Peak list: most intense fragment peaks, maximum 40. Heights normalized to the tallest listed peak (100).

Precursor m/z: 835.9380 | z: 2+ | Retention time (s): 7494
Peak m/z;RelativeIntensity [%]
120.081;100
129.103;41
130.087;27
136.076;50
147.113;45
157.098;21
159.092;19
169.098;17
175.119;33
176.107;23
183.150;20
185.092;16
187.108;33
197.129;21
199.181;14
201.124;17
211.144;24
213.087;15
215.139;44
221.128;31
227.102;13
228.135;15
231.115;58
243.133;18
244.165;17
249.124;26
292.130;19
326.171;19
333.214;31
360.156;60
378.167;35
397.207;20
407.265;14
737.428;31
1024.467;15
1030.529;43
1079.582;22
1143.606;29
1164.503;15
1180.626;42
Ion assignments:
147.113 y1
333.214 y2
737.428 y6
1079.582 y9
1180.626 y10
249.124 b2
378.167 b3
129.103 y1-18
130.087 y1-17
231.115 b2-18
360.156 b3-18
221.128 a2
169.098 internal VS-18
187.108 internal VS
197.129 internal IT-18
215.139 internal IT
243.133 internal EI
292.130 internal SGF
120.081 imm(F)
Match: FTEITNEVSGFIK[Carboxymethyl]K
Chance of being right: 0.75

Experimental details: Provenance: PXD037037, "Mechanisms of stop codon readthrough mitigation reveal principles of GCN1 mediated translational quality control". Species listed for the study: Caenorhabditis elegans and Homo sapiens. The proteins had been digested by trypsin. MS/MS on Q Exactive HF, fragmentation by HCD.